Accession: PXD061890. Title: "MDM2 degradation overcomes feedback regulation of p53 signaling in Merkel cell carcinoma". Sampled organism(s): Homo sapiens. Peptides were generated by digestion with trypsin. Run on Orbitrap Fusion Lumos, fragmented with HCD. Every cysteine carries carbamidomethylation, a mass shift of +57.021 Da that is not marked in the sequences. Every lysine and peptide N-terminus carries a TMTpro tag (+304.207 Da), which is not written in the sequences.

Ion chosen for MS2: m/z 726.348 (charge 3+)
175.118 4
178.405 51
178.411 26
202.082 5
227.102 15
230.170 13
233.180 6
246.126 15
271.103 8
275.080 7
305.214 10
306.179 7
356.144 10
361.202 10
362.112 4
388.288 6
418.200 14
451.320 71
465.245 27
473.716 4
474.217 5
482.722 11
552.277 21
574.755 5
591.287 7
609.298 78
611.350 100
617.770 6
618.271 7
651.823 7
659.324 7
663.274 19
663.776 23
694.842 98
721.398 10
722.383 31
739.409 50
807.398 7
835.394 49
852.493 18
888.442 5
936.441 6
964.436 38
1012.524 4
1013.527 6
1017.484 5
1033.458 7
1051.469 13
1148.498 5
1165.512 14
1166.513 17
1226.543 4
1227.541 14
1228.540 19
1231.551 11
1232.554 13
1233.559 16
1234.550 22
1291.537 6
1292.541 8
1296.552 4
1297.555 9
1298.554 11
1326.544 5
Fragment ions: y1 +K at 451.320, y2 +C at 611.350, y2^2+ at 306.179, y3 +Q at 739.409, y4 +L at 852.493, y5 +C at 1012.524, b1 +C at 465.245, b2 +S at 552.277, b3 +G at 609.298, b5 +PE at 835.394, b6 +E at 964.436, b7 +S at 1051.469, b8 +N at 1165.512, y3-H2O at 721.398, y3-NH3 at 722.383, b3-H2O at 591.287, b7-H2O at 1033.458, a5 at 807.398, a6 at 936.441, int. SN at 202.082, int. PE at 227.102, int. NC at 275.080, int. PEE at 356.144, int. SNC at 362.112, tag ion at 305.214, b8 M+1 at 1166.513
ID: CSGPEESNCLQCK - confident, 99%
Intensity explained: 55% | Bond coverage: 11 of 12 | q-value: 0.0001 | Organism: Homo sapiens | Order not shown by the fragments: P4-E5